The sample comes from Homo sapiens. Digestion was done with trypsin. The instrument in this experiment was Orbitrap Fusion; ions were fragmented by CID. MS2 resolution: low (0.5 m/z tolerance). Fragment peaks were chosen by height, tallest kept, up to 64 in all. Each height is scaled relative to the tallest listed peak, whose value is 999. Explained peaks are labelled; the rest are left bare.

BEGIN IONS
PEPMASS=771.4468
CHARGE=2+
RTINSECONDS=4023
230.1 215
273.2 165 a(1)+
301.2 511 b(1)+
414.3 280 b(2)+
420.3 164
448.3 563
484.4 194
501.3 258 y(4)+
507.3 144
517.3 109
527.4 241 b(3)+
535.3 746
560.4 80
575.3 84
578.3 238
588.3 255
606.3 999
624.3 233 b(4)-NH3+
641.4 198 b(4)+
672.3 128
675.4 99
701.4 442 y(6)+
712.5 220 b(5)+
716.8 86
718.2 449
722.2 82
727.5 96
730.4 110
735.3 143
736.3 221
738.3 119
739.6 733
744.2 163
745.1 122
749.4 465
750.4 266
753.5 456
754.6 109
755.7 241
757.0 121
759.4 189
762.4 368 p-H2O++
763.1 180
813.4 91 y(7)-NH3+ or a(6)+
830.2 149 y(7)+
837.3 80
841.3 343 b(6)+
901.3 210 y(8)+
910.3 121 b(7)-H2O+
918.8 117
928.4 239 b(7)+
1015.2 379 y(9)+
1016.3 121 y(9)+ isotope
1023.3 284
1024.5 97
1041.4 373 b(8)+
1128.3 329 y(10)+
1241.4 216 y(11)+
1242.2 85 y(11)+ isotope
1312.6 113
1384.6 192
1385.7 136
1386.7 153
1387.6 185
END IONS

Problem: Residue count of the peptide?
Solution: A total of 12 residues.

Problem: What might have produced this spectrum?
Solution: {"(+229.16)-ALLNAESLPTQR": "secure, 99%"}

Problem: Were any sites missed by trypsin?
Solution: Missed cleavages: none.

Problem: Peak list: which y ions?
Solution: y4, y6, y7, y8, y9, y10 and y11.